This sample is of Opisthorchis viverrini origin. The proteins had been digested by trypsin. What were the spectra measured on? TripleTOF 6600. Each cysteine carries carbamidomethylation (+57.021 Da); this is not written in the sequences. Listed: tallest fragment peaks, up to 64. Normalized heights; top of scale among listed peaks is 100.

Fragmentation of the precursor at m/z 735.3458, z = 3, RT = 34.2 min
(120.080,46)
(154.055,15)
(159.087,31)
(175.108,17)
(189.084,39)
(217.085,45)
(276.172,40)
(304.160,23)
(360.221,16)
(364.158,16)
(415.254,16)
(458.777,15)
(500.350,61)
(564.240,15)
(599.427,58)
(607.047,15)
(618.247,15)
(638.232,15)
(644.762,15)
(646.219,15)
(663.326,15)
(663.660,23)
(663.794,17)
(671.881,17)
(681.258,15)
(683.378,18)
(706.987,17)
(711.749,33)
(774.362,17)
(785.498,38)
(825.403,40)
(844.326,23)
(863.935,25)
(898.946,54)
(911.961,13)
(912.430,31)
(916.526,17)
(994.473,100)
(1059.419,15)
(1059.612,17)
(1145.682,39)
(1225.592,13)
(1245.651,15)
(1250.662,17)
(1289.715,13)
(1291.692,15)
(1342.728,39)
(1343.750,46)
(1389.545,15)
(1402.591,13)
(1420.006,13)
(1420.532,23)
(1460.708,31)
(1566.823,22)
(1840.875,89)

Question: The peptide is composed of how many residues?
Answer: 18 residues in total.

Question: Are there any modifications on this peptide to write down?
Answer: No.

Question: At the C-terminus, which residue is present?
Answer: The residue is arginine (R).

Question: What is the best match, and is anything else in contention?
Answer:
- SEFNCSHPAEEMWVVLIR: 0.99

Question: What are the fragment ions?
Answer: y4+ at 500.350; y5+ at 599.427; y6+ at 785.498; y7+ at 916.526; y7++ at 458.777; y10+ at 1245.651; y11+ at 1342.728; y13+ at 1566.823; y14++ at 863.935; y15+ at 1840.875; y16++ at 994.473; y16+++ at 663.326; b2+ at 217.085; b5+ at 638.232; y15-NH3++ at 912.430; b14-NH3++ at 844.326; a2+ at 189.084; imm(F) at 120.080; y16+++ isotope at 663.660